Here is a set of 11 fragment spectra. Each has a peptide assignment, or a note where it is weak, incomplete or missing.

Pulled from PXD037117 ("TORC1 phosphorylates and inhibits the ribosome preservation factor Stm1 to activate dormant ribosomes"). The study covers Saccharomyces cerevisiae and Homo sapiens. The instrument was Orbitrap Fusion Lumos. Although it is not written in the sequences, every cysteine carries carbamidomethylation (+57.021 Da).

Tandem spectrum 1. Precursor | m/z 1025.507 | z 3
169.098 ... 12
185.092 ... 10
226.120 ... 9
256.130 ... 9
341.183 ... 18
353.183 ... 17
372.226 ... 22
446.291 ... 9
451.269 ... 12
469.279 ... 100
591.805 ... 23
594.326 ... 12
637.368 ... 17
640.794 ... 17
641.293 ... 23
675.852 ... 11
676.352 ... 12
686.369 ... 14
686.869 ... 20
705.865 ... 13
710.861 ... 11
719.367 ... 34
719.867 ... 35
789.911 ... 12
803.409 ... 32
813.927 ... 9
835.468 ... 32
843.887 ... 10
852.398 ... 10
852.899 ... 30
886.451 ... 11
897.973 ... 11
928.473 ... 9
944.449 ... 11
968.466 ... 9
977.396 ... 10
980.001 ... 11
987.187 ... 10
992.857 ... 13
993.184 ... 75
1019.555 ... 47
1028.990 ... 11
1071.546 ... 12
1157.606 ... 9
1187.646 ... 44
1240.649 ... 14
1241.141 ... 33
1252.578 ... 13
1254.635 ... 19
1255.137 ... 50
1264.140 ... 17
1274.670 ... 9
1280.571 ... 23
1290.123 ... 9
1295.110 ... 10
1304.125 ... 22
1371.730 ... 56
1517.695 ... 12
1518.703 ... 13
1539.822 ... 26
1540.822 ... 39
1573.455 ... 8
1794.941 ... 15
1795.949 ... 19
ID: unidentified

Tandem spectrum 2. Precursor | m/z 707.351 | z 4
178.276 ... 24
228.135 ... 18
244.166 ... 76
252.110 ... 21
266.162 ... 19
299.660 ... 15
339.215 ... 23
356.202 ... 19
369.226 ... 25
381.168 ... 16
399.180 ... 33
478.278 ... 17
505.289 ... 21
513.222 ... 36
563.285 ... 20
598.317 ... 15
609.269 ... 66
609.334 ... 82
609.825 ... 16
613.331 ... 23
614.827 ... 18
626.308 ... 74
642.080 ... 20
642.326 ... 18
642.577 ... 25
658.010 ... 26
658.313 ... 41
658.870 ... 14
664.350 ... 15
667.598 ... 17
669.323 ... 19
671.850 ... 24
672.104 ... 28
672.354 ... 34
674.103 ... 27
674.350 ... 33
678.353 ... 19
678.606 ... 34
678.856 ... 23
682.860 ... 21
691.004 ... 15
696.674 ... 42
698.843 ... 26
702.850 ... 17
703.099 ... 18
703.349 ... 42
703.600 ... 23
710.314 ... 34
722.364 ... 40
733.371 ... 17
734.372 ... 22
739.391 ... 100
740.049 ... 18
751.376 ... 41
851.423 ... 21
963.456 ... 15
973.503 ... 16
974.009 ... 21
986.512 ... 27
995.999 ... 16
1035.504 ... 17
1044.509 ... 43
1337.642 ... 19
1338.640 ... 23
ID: unknown

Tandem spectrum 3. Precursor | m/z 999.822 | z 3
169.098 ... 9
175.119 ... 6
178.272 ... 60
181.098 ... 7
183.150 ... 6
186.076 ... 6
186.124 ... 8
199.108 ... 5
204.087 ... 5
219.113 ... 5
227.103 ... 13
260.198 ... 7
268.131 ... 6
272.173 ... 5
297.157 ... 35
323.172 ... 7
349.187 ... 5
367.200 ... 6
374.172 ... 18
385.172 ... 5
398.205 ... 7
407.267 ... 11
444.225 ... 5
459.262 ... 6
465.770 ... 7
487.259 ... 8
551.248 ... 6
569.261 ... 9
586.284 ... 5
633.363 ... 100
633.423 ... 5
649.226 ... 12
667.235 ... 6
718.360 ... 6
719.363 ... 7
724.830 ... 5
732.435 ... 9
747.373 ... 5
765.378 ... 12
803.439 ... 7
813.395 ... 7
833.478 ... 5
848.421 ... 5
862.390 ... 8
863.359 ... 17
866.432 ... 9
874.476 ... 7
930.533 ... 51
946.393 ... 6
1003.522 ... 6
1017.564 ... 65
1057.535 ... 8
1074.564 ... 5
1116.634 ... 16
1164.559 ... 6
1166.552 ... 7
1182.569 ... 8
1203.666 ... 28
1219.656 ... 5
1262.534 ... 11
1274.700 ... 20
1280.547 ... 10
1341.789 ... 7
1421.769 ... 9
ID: VSES[Phospho]PSPVTTNTPAQFASVSPTVPEFLK [tentative, 60%] / VS[Phospho]ESPSPVTTNTPAQFASVSPTVPEFLK [doubtful, 25%] / VSESPS[Phospho]PVTTNTPAQFASVSPTVPEFLK [doubtful, 15%]
Positional isomers that this scan does not fully resolve.
Peak assignments (top candidate):
| m/z | ion |
|---|---|
| 260.198 | y2 |
| 407.267 | y3 |
| 633.363 | y5 |
| 732.435 | y6 |
| 833.478 | y7 |
| 930.533 | y8 |
| 465.770 | y8^2 |
| 1017.564 | y9 |
| 1116.634 | y10 |
| 1203.666 | y11 |
| 1274.700 | y12 |
| 1421.769 | y13 |
| 667.235 | b6 |
| 863.359 | b8 |
| 1280.547 | b12 |
| 169.098 | b2-H2O |
| 385.172 | b4-H3PO4 |
| 569.261 | b6-H3PO4 |
| 649.226 | b6-H2O |
| 765.378 | b8-H3PO4 |
| 866.432 | b9-H3PO4 |
| 946.393 | b9-H2O |
| 1182.569 | b12-H3PO4 |
| 1262.534 | b12-H2O |
| 181.098 | internal TP-H2O |
| 199.108 | internal TP |
| 219.113 | internal FA |
| 227.103 | internal PE |
| 297.157 | internal PAQ |
| 374.172 | internal PEF |
| 398.205 | internal TPAQ |
| 444.225 | internal PAQF |
| 487.259 | internal PEFL |

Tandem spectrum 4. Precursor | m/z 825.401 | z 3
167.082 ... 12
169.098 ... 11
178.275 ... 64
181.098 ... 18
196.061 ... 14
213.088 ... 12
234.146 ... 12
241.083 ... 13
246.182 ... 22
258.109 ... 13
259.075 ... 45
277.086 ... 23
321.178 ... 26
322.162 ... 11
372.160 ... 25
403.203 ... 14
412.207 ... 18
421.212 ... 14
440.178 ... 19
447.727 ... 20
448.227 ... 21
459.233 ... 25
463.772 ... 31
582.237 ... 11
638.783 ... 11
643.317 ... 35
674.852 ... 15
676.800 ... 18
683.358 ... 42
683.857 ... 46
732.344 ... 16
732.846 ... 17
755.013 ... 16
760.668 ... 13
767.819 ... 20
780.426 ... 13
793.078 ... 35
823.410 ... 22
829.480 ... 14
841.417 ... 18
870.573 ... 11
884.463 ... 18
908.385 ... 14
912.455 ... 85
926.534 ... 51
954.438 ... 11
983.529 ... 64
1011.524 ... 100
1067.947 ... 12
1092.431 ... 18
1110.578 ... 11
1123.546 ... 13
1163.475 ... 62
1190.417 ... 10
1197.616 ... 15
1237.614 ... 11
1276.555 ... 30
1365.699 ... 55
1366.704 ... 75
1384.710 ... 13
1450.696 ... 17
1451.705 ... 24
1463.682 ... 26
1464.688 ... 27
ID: unknown

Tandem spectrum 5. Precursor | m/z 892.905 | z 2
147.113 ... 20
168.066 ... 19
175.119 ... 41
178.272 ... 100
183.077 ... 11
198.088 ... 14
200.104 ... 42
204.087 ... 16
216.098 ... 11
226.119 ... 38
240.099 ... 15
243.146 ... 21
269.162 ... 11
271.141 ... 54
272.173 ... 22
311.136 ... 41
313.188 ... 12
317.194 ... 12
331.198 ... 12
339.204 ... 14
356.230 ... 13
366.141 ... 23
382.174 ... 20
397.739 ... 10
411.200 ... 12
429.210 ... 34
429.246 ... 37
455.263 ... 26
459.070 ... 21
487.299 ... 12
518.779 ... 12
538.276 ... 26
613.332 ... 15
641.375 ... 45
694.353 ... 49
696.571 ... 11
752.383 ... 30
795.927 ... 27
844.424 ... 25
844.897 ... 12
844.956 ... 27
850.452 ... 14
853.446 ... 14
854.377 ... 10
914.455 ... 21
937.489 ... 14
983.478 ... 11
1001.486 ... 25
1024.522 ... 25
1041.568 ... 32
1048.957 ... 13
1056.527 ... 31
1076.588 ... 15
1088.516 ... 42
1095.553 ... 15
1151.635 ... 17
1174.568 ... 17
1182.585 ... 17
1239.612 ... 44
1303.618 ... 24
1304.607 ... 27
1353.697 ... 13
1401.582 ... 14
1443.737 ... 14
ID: AAGALGSASSGS[Phospho]M[Oxidation]PNLAAR [leaning, 75%] / AAGALGSASS[Phospho]GSM[Oxidation]PNLAAR [doubtful, 20%]
Positional isomers that this scan does not fully resolve.
Peak assignments (top candidate):
| m/z | ion |
|---|---|
| 175.119 | y1 |
| 317.194 | y3 |
| 641.375 | y6 |
| 1401.582 | y14 |
| 200.104 | b3 |
| 271.141 | b4 |
| 914.455 | y9-H3PO4 |
| 1001.486 | y10-H3PO4 |
| 1088.516 | y11-H3PO4 |
| 1303.618 | y14-H3PO4 |
| 243.146 | a4 |
| 198.088 | internal GSA-H2O |
| 216.098 | internal GSA |
| 313.188 | internal AGAL |
| 1304.607 | y14-H3PO4 M+1 |

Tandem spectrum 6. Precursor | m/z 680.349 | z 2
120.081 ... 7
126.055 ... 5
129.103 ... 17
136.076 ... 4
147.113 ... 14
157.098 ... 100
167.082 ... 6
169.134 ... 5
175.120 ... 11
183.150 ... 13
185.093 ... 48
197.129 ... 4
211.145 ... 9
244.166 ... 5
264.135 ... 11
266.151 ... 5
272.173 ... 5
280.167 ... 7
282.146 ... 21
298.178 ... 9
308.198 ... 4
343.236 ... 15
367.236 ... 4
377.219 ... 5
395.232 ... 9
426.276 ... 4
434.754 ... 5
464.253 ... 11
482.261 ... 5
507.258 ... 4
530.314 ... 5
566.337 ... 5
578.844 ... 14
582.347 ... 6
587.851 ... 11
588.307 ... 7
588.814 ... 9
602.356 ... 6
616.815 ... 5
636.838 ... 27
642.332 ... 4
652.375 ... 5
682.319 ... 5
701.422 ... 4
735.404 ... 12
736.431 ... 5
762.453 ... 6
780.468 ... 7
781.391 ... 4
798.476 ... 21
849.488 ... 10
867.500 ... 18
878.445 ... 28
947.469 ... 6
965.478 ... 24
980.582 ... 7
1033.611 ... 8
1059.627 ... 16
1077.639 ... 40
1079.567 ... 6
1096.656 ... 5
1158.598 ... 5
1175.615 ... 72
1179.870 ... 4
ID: SPPLSPVGTT[Phospho]PVK [tentative, 55%] / SPPLS[Phospho]PVGTTPVK [doubtful, 35%] / SPPLSPVGT[Phospho]TPVK [doubtful, 10%]
Positional isomers that this scan does not fully resolve.
Peak assignments (top candidate):
| m/z | ion |
|---|---|
| 147.113 | y1 |
| 343.236 | y3 |
| 682.319 | y6 |
| 781.391 | y7 |
| 878.445 | y8 |
| 965.478 | y9 |
| 1175.615 | y11 |
| 588.307 | y11^2 |
| 636.838 | y12^2 |
| 185.093 | b2 |
| 282.146 | b3 |
| 395.232 | b4 |
| 482.261 | b5 |
| 735.404 | b8 |
| 129.103 | y1-H2O |
| 426.276 | y4-H3PO4 |
| 780.468 | y8-H3PO4 |
| 867.500 | y9-H3PO4 |
| 947.469 | y9-H2O |
| 980.582 | y10-H3PO4 |
| 1077.639 | y11-H3PO4 |
| 1158.598 | y11-NH3 |
| 587.851 | y12-H3PO4^2 |
| 167.082 | b2-H2O |
| 264.135 | b3-H2O |
| 377.219 | b4-H2O |
| 464.253 | b5-H2O |
| 157.098 | a2 |
| 367.236 | a4 |
| 169.134 | internal PV-CO |
| 183.150 | internal PL-CO |
| 197.129 | internal PV |
| 211.145 | internal PL |
| 280.167 | internal PLS-H2O |
| 298.178 | internal PLS |
| 308.198 | internal PPL |
| 588.814 | y11^2 M+1 |

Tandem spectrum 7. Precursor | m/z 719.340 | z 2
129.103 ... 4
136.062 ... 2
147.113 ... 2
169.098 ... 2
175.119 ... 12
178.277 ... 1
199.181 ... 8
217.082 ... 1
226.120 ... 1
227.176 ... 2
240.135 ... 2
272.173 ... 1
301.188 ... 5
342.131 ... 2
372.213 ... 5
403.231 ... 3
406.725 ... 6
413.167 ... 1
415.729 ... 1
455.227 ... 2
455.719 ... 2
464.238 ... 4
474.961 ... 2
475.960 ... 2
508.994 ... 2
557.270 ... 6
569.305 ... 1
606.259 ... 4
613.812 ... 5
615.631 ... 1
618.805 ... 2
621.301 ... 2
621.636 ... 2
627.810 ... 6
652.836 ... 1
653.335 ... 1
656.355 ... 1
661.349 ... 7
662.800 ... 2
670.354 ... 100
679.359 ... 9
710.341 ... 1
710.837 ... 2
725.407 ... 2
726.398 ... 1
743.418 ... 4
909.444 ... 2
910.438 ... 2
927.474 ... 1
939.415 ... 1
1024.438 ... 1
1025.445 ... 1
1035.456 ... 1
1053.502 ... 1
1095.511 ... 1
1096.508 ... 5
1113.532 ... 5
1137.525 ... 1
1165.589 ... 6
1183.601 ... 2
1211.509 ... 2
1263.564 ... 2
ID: IIGEDS[Phospho]PSRLDR [confident, 99%]
Peak assignments:
| m/z | ion |
|---|---|
| 175.119 | y1 |
| 403.231 | y3 |
| 743.418 | y6 |
| 372.213 | y6^2 |
| 1025.445 | y8 |
| 1211.509 | y10 |
| 606.259 | y10^2 |
| 662.800 | y11^2 |
| 227.176 | b2 |
| 1035.456 | b9 |
| 1263.564 | b11 |
| 725.407 | y6-H2O |
| 726.398 | y6-NH3 |
| 406.725 | y7-H3PO4^2 |
| 927.474 | y8-H3PO4 |
| 464.238 | y8-H3PO4^2 |
| 1113.532 | y10-H3PO4 |
| 557.270 | y10-H3PO4^2 |
| 613.812 | y11-H3PO4^2 |
| 1165.589 | b11-H3PO4 |
| 199.181 | a2 |
| 670.354 | prec-H3PO4^2 |
| 710.341 | prec-H2O^2 |
| 569.305 | internal PSRLD |
| 710.837 | prec-H2O^2 M+1 |

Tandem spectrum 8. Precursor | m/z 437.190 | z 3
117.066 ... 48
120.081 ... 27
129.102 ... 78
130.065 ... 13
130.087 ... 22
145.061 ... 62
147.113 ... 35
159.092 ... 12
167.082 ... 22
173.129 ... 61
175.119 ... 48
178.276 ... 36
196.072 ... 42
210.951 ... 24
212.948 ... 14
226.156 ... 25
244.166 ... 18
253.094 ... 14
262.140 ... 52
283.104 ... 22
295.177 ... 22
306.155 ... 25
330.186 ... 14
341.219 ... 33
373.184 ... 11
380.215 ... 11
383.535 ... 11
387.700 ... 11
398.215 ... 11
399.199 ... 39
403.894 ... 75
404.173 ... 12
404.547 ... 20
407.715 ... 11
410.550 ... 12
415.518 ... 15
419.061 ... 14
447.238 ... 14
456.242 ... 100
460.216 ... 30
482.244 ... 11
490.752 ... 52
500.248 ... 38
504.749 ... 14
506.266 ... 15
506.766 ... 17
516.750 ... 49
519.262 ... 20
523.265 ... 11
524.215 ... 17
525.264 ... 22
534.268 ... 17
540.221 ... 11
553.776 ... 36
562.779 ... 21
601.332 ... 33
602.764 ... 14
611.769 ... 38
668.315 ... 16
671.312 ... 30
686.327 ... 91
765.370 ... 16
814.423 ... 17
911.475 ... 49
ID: SGSS[Phospho]PKWTHDK [fairly confident, 95%]
Peak assignments:
| m/z | ion |
|---|---|
| 147.113 | y1 |
| 262.140 | y2 |
| 399.199 | y3 |
| 500.248 | y4 |
| 686.327 | y5 |
| 814.423 | y6 |
| 407.715 | y6^2 |
| 911.475 | y7 |
| 456.242 | y7^2 |
| 611.769 | y10^2 |
| 145.061 | b2 |
| 129.102 | y1-H2O |
| 130.087 | y1-NH3 |
| 482.244 | y4-H2O |
| 668.315 | y5-H2O |
| 447.238 | y7-H2O^2 |
| 490.752 | y8-H3PO4^2 |
| 534.268 | y9-H3PO4^2 |
| 562.779 | y10-H3PO4^2 |
| 602.764 | y10-H2O^2 |
| 117.066 | a2 |
| 226.156 | internal PK |
| 253.094 | internal HD |
| 540.221 | internal WTHD |
| 765.370 | internal PKWTHD |
| 159.092 | Imm-W |

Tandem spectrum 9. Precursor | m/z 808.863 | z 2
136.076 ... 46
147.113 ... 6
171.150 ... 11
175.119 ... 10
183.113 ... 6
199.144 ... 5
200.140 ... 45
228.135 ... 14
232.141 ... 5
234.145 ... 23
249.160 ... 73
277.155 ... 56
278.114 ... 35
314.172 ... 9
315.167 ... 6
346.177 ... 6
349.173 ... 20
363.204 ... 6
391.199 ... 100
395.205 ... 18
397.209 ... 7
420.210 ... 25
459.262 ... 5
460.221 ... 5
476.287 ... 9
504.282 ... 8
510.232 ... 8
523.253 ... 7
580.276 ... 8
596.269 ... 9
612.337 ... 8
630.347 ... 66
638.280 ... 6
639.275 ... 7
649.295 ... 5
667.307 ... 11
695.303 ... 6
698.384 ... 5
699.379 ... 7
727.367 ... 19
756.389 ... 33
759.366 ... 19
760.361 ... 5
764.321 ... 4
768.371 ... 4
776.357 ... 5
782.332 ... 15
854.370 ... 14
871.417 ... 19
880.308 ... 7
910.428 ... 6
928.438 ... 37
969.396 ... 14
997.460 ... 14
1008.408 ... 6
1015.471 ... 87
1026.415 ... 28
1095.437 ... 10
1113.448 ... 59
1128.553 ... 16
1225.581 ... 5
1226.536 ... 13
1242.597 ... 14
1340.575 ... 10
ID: none found

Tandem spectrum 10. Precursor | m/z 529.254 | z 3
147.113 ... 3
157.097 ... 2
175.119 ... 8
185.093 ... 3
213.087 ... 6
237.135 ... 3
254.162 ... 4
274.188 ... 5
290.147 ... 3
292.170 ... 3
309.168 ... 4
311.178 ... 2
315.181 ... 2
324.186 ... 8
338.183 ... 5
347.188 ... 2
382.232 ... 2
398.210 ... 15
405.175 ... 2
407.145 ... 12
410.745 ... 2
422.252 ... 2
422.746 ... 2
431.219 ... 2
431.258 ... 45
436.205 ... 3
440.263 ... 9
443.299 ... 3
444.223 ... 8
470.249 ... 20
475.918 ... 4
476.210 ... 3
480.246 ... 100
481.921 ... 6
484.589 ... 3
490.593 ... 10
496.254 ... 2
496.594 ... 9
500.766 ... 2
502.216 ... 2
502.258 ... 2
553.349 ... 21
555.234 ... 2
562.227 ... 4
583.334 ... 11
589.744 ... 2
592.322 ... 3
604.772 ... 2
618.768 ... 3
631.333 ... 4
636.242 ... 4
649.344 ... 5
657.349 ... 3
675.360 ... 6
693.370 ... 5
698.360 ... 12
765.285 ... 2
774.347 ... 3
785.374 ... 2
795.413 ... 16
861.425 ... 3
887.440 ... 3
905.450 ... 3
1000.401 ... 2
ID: PRPATST[Phospho]PDLASHR [doubtful, 35%] / PRPATS[Phospho]TPDLASHR [doubtful, 35%] / PRPAT[Phospho]STPDLASHR [doubtful, 30%]
Positional isomers that this scan does not fully resolve.
Peak assignments (top candidate):
| m/z | ion |
|---|---|
| 175.119 | y1 |
| 470.249 | y4 |
| 583.334 | y5 |
| 292.170 | y5^2 |
| 698.360 | y6 |
| 795.413 | y7 |
| 398.210 | y7^2 |
| 254.162 | b2 |
| 422.252 | b4 |
| 502.216 | b9^2 |
| 237.135 | b2-NH3 |
| 592.322 | b6-H2O |
| 693.370 | b7-H3PO4 |
| 347.188 | b7-H3PO4^2 |
| 905.450 | b9-H3PO4 |
| 496.594 | prec-H3PO4^3 |

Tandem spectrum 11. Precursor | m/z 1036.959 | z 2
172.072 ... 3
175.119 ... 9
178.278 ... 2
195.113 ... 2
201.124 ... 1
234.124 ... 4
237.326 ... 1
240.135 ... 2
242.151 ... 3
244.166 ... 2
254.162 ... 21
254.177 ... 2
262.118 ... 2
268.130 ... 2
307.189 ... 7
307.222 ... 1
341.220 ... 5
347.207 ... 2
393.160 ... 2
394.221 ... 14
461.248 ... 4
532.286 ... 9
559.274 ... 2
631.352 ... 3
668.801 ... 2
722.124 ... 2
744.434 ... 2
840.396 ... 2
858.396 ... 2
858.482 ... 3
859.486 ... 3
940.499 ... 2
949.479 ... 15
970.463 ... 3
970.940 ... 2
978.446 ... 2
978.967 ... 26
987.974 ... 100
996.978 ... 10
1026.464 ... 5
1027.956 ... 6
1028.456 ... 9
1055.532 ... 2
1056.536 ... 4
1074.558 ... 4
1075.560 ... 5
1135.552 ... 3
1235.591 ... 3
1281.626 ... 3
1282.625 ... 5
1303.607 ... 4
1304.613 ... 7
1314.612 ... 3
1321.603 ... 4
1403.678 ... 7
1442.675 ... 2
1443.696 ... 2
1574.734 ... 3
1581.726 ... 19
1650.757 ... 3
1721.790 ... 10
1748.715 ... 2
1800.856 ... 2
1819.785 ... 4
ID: unknown